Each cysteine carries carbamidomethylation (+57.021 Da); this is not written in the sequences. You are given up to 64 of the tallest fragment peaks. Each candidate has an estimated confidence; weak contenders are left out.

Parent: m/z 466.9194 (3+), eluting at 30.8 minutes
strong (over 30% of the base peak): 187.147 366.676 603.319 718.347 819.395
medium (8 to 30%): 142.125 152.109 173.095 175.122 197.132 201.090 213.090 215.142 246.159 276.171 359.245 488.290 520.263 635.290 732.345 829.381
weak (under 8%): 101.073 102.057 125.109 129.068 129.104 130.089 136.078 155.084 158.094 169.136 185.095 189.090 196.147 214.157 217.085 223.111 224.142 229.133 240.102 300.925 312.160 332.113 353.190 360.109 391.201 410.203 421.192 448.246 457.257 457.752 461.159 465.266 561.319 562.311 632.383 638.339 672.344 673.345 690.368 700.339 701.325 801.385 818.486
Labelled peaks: 136.078 (imm(Y)), 152.109 (y2^2), 158.094 (y1-NH3), 185.095 (b2-H2O), 632.383 (y5), 818.486 (y7)
First choice: TTSYQSVSEIKR - fairly confident, 90%
Mods: none; Molecular formula: C59H99N17O22; Matched intensity: 4%; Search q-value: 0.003; Order taken from the database: T1-Q5, S6-V7, S8-I10, K11-R12

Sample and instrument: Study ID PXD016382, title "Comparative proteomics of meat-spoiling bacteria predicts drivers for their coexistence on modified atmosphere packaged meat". Sample conditions: material: bacterial cells; medium: meat simulation medium; time: exponential growth phase. Peptides were produced with trypsin as the protease. These are HCD spectra acquired on Q Exactive HF-X.